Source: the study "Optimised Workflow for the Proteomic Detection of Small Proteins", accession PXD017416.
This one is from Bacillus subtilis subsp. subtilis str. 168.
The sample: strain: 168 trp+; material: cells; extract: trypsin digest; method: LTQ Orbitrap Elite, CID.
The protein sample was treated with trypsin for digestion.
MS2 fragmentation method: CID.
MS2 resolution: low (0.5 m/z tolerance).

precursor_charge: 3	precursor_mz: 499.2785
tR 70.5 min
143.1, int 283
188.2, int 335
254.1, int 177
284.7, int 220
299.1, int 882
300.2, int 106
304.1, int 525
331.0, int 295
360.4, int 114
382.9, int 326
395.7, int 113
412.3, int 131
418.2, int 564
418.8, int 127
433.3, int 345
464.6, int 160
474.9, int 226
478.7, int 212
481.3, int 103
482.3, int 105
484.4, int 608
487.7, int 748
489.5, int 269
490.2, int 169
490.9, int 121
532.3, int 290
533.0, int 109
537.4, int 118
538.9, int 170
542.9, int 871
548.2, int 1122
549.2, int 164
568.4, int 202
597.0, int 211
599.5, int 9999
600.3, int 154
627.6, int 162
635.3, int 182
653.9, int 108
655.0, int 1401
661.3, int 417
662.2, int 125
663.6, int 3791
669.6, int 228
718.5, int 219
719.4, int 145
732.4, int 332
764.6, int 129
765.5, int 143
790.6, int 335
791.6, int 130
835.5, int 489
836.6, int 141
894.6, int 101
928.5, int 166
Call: (cam)-IQLRPVAIDEER
Probability: 85%
Also possible: anything else, 15%
Mods: carbamidomethylation on the N-terminus
Theoretical neutral mass: 1494.8154 Da
Precursor error: -1.2 ppm
Share of listed intensity explained: 73%
Backbone bonds with an ion: 9 of 11
From protein: Dihydrolipoyllysine-residue succinyltransferase component of 2-oxoglutarate dehydrogenase complex (odhB, P16263)
Position in protein: 362-373
Species: Bacillus subtilis
What each peak is: {"143.1": "a1", "284.7": "b4++", "299.1": "b2", "304.1": "y2", "382.9": "b6++", "418.2": "b7++", "433.3": "y3", "474.9": "b8++", "532.3": "b9++", "542.9": "y9++", "548.2": "y4", "549.2": "y4 isotope", "568.4": "b4", "597.0": "b10++", "599.5": "y10++", "661.3": "y5", "662.2": "y5 isotope", "663.6": "y11++", "732.4": "y6", "835.5": "b7", "836.6": "b7 isotope"}